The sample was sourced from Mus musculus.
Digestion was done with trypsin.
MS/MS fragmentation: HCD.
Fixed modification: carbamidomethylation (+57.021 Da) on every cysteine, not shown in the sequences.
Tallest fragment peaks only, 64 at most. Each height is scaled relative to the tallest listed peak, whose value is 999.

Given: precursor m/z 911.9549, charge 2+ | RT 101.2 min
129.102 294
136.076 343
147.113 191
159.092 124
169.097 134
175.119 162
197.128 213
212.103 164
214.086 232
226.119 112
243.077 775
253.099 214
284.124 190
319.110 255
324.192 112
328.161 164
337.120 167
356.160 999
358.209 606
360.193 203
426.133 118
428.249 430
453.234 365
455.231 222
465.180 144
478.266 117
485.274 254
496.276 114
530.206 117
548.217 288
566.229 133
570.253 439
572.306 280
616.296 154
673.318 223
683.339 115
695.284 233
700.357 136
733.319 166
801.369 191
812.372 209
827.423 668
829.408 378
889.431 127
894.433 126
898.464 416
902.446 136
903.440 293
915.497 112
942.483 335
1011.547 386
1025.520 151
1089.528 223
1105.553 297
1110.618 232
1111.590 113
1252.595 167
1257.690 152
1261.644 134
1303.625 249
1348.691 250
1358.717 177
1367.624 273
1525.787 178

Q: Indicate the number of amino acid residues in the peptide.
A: Its length is 16 residues.

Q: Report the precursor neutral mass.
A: 1821.895 Da, i.e. (m/z − 1.00728) × 2.

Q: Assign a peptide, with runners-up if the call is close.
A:
  (+42.01)-FM(+15.99)QTFVLAPEGSVPNK | 85%

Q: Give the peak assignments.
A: y1-H2O 129.10 | y1 147.11 | internal PEG 284.12 | b2-H2O 319.11 | b2 337.12 | y3 358.21 | b3 465.18 | b4-H2O 548.22 | b4 566.23 | b5-H2O 695.28 | b6 812.37 | y8 827.42 | y9 898.46 | precursor-NH3++ 903.44 | y10 1011.55 | y11 1110.62 | y12 1257.69 | y13 1358.72

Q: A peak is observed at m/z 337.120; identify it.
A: Assignment for m/z 337.120: b2, i.e. the first 2 residues (FM), charge 1+.

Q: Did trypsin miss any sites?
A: Zero.

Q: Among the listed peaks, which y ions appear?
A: y1, y3, y8, y9, y10, y11, y12 and y13.

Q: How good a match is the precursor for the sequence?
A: Using the theoretical m/z of 911.9558, one obtains an error of -1.0 ppm.